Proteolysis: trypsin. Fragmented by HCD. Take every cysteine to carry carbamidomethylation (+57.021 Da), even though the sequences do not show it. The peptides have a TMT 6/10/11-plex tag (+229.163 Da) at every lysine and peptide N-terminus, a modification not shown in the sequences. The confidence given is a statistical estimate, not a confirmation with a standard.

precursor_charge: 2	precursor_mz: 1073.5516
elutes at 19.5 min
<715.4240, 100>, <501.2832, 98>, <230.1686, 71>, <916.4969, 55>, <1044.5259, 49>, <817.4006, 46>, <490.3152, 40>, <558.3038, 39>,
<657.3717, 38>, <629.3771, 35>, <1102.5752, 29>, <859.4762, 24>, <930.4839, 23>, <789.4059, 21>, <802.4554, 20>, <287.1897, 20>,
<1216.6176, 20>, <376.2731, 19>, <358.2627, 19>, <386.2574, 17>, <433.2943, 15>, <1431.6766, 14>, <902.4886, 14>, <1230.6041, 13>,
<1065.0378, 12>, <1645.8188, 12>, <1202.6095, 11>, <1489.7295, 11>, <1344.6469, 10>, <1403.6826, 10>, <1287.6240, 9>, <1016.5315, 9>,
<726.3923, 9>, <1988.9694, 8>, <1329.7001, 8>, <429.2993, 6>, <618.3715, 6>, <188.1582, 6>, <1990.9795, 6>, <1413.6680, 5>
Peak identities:
- y(1), 376.2731
- y(2), 433.2943
- y(3), 490.3152
- y(4), 618.3715
- y(5), 715.4240
- y(6), 802.4554
- y(7), 859.4762
- y(8), 916.4969
- y(9), 1102.5752
- y(10), 1216.6176
- y(11), 1329.7001
- y(12), 1489.7295
- y(14), 1645.8188
- b(1), 287.1897
- b(2), 386.2574
- b(3), 501.2832
- b(4), 558.3038
- b(5), 657.3717
- b(6), 817.4006
- b(7), 930.4839
- b(8), 1044.5259
- b(9), 1230.6041
- b(10), 1287.6240
- b(11), 1344.6469
- b(12), 1431.6766
- b(12)-H2O, 1413.6680
- a(2), 358.2627
- a(5), 629.3771
- a(6), 789.4059
- a(7), 902.4886
- a(8), 1016.5315
- a(9), 1202.6095
- a(12), 1403.6826
- parent-NH3++, 1065.0378
- whole tag, 230.1686
Peptide candidates:
1. GVDGVCLNWGGSPQGGK, probability 99%
Mods: only the fixed ones
Formula: C87[13C]8H150N24[15N]2O28S
Explained intensity: 97%
Bond coverage: 16 of 16
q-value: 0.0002
Neutral mass: 2145.089 Da